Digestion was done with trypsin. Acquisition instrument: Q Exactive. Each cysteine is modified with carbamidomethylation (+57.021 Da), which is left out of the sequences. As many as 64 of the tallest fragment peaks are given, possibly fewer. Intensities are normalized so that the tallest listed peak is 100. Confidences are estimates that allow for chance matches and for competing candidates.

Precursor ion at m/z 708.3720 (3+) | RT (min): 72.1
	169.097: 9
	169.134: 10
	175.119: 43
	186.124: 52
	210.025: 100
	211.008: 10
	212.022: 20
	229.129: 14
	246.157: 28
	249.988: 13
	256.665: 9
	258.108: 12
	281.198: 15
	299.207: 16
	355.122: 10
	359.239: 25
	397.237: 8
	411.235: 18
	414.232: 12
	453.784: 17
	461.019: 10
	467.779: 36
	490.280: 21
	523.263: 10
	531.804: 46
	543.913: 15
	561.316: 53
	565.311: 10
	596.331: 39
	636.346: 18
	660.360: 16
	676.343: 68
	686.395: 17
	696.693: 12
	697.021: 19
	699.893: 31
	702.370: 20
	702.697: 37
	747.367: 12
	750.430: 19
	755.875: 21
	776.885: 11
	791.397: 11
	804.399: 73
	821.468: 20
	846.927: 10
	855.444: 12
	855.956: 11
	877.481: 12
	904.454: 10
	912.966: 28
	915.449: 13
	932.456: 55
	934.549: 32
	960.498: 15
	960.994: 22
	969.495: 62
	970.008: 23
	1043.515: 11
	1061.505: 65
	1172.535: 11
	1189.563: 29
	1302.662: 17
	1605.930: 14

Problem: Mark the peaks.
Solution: y1 +R = 175.119; y2 +A = 246.157; y3 +I = 359.239; y4 +M = 490.280; y5 +A = 561.316; y6 +D = 676.343; y7 +Q = 804.399; y8 +Q = 932.456; y9 +E = 1061.505; y10 +Q = 1189.563; y11 +L = 1302.662; y13++ +HA = 755.875; y14++ +A = 791.397; y15++ +K = 855.444; y16++ +D = 912.966; y17++ +L = 969.495; b2 +GK = 186.124; b3 +L = 299.207; b4 +D = 414.232; b7 +KAH = 750.430; b8 +A = 821.468; b8++ = 411.235; b9 +L = 934.549; b9++ = 467.779; b10++ +Q = 531.804; b11++ +E = 596.331; b12++ +Q = 660.360; y2-NH3 = 229.129; y8-NH3 = 915.449; y10-NH3 = 1172.535; y13-NH3++ = 747.367; y15-NH3++ = 846.927; y16-NH3++ = 904.454; y17-H2O++ = 960.498; y17-NH3++ = 960.994; b2-NH3 = 169.097; b3-H2O = 281.198; precursor-H2O+++ = 702.370; precursor-NH3+++ = 702.697; int(QE) = 258.108

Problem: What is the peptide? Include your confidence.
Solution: GKLDKAHALQEQQDAMIAR
ID confidence: 99%

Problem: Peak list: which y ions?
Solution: y1, y2, y3, y4, y5, y6, y7, y8, y9, y10, y11, y13, y14, y15, y16 and y17.

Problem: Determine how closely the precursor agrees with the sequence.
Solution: We calculate m/z 708.3724, so the error is -0.5 ppm.

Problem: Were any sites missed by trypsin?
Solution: Cleavage was missed after K2 and K5, for a total of 2.